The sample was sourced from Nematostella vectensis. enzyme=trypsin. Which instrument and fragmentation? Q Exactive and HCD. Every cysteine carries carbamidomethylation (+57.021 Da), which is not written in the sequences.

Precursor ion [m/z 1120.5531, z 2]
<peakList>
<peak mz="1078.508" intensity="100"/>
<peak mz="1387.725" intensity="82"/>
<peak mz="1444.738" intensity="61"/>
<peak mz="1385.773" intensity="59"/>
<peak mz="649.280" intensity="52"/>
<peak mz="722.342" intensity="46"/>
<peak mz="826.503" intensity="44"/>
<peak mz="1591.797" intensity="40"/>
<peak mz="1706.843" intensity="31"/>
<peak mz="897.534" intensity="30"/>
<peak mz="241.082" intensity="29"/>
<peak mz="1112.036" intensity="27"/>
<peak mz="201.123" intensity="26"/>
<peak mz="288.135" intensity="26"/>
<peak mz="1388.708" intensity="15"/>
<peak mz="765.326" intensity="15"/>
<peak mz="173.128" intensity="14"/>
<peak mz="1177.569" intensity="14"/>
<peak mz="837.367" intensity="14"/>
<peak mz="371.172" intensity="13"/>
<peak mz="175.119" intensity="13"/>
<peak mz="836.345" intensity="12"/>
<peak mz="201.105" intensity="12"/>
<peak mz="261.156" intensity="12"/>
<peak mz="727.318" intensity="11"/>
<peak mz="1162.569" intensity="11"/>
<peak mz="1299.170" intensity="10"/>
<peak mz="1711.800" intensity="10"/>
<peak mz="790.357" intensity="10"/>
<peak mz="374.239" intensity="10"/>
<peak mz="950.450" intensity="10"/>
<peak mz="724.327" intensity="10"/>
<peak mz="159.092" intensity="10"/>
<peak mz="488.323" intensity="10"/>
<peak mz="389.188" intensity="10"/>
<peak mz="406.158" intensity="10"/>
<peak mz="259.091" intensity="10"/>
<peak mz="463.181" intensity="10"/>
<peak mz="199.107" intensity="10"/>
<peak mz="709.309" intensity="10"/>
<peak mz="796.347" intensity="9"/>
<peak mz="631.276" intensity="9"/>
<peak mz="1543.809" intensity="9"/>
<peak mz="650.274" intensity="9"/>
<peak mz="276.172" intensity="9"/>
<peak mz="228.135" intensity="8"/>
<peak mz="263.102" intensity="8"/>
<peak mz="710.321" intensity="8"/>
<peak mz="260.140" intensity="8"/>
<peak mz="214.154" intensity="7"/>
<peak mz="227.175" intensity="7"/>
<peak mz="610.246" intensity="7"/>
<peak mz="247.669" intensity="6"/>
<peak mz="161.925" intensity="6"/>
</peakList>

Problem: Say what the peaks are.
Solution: 175.119 y1 | 722.342 y7 | 837.367 y8 | 950.450 y9 | 1078.508 y11 | 1177.569 y12 | 1387.725 y14 | 1444.738 y15 | 1591.797 y16 | 1706.843 y17 | 259.091 b2 | 406.158 b3 | 649.280 b5 | 796.347 b6 | 1162.569 b10 | 241.082 b2-H2O | 631.276 b5-H2O | 836.345 b7-NH3 | 1112.036 precursor-NH3++ | 228.135 internal-VGA | 263.102 internal-DF | 276.172 internal-FK

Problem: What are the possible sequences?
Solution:
1) (ac)-SEFKDFGPLVGAIDQGTSSSR (90%)

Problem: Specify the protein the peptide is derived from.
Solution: Probable glycerol kinase (NEMVEDRAFT_v1g213886, A7SKX9), residues 2 to 22; number of other genes with the same peptide: 1.